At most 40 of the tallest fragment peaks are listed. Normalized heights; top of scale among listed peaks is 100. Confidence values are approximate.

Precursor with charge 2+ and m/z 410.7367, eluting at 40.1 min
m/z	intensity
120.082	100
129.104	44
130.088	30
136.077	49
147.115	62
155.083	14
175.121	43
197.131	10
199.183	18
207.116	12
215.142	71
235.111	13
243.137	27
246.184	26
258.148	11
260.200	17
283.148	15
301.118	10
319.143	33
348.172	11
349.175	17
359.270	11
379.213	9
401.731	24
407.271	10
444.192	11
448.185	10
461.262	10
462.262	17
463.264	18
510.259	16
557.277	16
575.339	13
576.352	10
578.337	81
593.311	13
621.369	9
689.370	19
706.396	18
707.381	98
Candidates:
  IEGNFLK: very likely
Mods: none | Chemical formula: C38H61N9O11 | Theoretical neutral mass: 819.4491 Da | Precursor error: +11.9 ppm | Matched intensity: 61% | Bond coverage: 5 of 6 | Neutral mass: 819.459 Da
Fragment ions:
ion	m/z
y1	147.12
y2	260.20
y3	407.27
y5	578.34
y6	707.38
b2	243.14
y1-H2O	129.10
y1-NH3	130.09
y6-H2O	689.37
a2	215.14
precursor-H2O++	401.73
internal EGN	301.12
internal GNF	319.14
internal EGNF	448.19
imm F	120.08

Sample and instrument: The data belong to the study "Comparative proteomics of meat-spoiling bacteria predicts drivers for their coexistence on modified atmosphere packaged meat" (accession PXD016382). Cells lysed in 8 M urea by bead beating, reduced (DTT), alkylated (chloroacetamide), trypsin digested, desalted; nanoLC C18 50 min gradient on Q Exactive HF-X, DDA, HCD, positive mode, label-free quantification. Sample conditions: material: bacterial cells; medium: meat simulation medium; time: exponential growth phase. Protein cleavage by trypsin. Instrument: Q Exactive HF-X, HCD.